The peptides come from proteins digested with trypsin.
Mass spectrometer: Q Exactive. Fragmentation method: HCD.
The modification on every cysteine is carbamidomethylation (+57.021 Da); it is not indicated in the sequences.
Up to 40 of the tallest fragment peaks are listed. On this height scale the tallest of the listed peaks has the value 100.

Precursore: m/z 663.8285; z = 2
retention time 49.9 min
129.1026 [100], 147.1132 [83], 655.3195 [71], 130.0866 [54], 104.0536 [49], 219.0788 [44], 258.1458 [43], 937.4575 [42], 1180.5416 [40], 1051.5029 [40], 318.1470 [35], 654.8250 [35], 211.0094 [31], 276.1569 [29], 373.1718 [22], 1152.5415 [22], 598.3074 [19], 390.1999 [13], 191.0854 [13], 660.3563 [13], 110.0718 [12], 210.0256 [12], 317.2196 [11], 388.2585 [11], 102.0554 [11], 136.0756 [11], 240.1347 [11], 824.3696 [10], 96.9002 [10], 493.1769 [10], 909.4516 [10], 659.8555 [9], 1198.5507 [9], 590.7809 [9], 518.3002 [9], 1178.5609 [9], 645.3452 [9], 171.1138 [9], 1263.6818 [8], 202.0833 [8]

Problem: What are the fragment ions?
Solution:
mz,ion
147.1132,y1+
276.1569,y2+
390.1999,y3+
598.3074,y10++
219.0788,b2+
824.3696,b7+
937.4575,b8+
1051.5029,b9+
1180.5416,b10+
590.7809,b10++
129.1026,y1-H2O+
130.0866,y1-NH3+
258.1458,y2-H2O+
373.1718,y3-NH3+
191.0854,a2+
1152.5415,a10+
654.8250,p-H2O++
655.3195,p-NH3++
202.0833,SN internal
102.0554,imm(E)
104.0536,imm(M)

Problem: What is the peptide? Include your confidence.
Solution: MSNSRFTLNEK [99%]

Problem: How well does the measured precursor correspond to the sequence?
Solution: +2.0 ppm, based on a calculated m/z of 663.8272.

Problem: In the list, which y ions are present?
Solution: y1, y2, y3 and y10.

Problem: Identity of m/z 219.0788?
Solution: For m/z 219.0788, the assignment is b2+: the first 2 residues (MS), charge 1+.

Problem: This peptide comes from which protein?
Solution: Carboxylesterase 3A (Ces3a, Q63880), residues 107 to 117.